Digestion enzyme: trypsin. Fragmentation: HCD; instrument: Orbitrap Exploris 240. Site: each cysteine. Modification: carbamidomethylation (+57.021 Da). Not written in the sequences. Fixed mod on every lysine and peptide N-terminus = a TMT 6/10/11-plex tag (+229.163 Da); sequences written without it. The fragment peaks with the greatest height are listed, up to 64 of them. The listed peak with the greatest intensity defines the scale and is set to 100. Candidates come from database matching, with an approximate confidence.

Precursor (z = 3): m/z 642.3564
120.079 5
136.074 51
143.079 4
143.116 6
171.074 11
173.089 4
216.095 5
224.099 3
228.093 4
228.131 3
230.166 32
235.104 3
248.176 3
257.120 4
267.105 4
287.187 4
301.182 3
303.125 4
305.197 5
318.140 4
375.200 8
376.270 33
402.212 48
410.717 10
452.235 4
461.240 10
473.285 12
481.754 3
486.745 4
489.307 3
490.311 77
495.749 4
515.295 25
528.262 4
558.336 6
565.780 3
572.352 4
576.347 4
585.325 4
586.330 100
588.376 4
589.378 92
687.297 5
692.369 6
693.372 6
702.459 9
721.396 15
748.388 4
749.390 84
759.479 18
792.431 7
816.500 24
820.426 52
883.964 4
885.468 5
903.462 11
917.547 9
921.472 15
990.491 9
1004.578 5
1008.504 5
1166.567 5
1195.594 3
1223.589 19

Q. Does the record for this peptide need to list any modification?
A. Yep: deamidation on N2.

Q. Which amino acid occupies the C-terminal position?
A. That is lysine (K).

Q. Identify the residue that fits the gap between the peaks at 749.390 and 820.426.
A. The gap comes to 71.036. The residue that fits is alanine (A), residue mass 71.037.

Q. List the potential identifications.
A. GN[Deamidated]LAYATSTGGIVNK
Assignment confidence: high, 99%

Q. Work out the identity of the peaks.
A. [(136.074, "Imm-Y"), (173.089, "int. AT"), (216.095, "int. TGG"), (228.131, "int. GGI"), (230.166, "cleaved tag"), (235.104, "int. AY"), (287.187, "b1+"), (303.125, "int. STGG"), (376.270, "y1+"), (402.212, "b2+"), (473.285, "y2-NH3+"), (490.311, "y2+"), (515.295, "b3+"), (558.336, "a4+"), (572.352, "y3-NH3+"), (586.330, "b4+"), (589.378, "y3+"), (702.459, "y4+"), (721.396, "a5+"), (749.390, "b5+"), (759.479, "y5+"), (792.431, "a6+"), (816.500, "y6+"), (820.426, "b6+"), (903.462, "b7-H2O+"), (917.547, "y7+"), (921.472, "b7+"), (990.491, "b8-H2O+"), (1004.578, "y8+"), (1008.504, "b8+"), (1166.567, "b10+"), (1195.594, "a11+"), (1223.589, "b11+")]

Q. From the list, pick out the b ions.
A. b1, b2, b3, b4, b5, b6, b7, b8, b10 and b11.

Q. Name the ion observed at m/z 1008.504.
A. Identity of m/z 1008.504: b8+ - the first 8 residues (GNLAYATS), charge 1+.

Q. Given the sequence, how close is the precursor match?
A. Error in ppm: -10.3 (calculated m/z 642.3630).